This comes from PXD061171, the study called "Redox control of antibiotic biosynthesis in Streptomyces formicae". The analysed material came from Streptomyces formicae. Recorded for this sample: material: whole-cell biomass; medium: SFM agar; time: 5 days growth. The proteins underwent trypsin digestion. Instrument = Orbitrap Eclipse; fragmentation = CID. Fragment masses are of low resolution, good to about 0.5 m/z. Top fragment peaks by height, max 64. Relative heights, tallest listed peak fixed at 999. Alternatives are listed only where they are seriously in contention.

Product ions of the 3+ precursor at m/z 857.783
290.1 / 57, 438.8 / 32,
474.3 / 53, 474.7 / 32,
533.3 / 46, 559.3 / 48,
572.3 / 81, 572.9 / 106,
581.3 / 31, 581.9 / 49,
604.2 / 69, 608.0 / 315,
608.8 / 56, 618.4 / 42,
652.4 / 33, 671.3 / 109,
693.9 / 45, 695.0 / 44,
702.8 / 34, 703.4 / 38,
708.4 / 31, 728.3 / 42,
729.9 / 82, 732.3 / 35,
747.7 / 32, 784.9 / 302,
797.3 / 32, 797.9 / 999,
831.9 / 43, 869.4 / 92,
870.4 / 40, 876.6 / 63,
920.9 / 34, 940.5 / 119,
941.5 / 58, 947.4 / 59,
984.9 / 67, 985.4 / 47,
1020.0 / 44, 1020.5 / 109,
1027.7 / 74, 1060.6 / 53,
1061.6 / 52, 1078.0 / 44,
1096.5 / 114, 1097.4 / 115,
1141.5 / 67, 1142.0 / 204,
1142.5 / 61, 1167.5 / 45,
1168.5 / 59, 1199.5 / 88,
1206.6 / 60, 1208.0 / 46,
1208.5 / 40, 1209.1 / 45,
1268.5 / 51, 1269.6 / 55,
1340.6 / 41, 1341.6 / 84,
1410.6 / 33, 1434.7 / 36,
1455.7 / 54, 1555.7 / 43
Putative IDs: {"(+304.21)-LTVEEALTAATAGVAHQAGADDR": "99%"}
Modifications: a TMTpro tag on the N-terminus | Elemental formula: C102[13C]7H180N30[15N]2O39 | Calculated mass: 2570.3261 Da | Matched intensity: 33% | Bond coverage: 14 of 22 | Source protein: Exoenzymes regulatory protein AepA in lipid-linked oligosaccharide synthesis cluster (KY5_0439c, A0A291Q1R6) | Protein's organism: Streptomyces formicae | Neutral mass: 2570.327 Da | Stretches of unproven order: L1-V3, A6-L7, G13-V14, G19-D21
Fragment ions:
290.1 / 57 [y2], 438.8 / 32 [?],
474.3 / 53 [?], 474.7 / 32 [?],
533.3 / 46 [y5], 559.3 / 48 [?],
572.3 / 81 [?], 572.9 / 106 [?],
581.3 / 31 [?], 581.9 / 49 [?],
604.2 / 69 [y6], 608.0 / 315 [b9-H2O++],
608.8 / 56 [?], 618.4 / 42 [b3],
652.4 / 33 [?], 671.3 / 109 [?],
693.9 / 45 [?], 695.0 / 44 [?],
702.8 / 34 [?], 703.4 / 38 [?],
708.4 / 31 [?], 728.3 / 42 [?],
729.9 / 82 [b12-H2O++ or b12-NH3++], 732.3 / 35 [y7],
747.7 / 32 [?], 784.9 / 302 [?],
797.3 / 32 [?], 797.9 / 999 [?],
831.9 / 43 [?], 869.4 / 92 [y8],
870.4 / 40 [y8 isotope], 876.6 / 63 [b5],
920.9 / 34 [?], 940.5 / 119 [y9],
941.5 / 58 [y9 isotope], 947.4 / 59 [?],
984.9 / 67 [?], 985.4 / 47 [?],
1020.0 / 44 [?], 1020.5 / 109 [b18++],
1027.7 / 74 [?], 1060.6 / 53 [b7],
1061.6 / 52 [?], 1078.0 / 44 [?],
1096.5 / 114 [y11], 1097.4 / 115 [?],
1141.5 / 67 [?], 1142.0 / 204 [b21++],
1142.5 / 61 [?], 1167.5 / 45 [y12],
1168.5 / 59 [?], 1199.5 / 88 [b22++],
1206.6 / 60 [?], 1208.0 / 46 [?],
1208.5 / 40 [?], 1209.1 / 45 [?],
1268.5 / 51 [y13], 1269.6 / 55 [?],
1340.6 / 41 [?], 1341.6 / 84 [?],
1410.6 / 33 [y15], 1434.7 / 36 [?],
1455.7 / 54 [?], 1555.7 / 43 [?]